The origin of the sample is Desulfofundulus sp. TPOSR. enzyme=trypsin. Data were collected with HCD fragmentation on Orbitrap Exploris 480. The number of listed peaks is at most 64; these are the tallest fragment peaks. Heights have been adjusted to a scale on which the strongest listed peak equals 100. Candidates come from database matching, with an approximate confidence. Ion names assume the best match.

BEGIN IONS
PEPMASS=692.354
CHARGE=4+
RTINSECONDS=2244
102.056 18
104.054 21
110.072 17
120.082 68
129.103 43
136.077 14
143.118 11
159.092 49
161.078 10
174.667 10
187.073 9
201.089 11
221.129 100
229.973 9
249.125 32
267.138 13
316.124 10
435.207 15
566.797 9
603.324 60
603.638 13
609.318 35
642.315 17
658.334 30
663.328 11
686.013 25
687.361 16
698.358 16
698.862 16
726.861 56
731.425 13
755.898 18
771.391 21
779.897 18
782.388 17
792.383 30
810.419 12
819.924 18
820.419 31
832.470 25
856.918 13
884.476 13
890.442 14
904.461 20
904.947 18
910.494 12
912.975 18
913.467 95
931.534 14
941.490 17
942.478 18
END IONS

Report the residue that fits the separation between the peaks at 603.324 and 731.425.
The residue mass of lysine (K) is 128.095, which matches the gap of 128.101.

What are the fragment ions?
120.082 imm(F)
603.324 y5
726.861 y13^2+
792.383 y14^2+
832.470 y7
104.054 imm(M)
771.391 b7
904.947 y16-17^2+
102.056 imm(E)
941.490 b9
698.862 y12^2+ isotope
698.358 y12^2+
136.077 imm(Y)
931.534 y8
884.476 b8
731.425 y6
856.918 y15^2+
187.073 b2

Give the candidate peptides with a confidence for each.
1) GEELDKVLGLEMGADDYVTKPFSPR (high, 99%)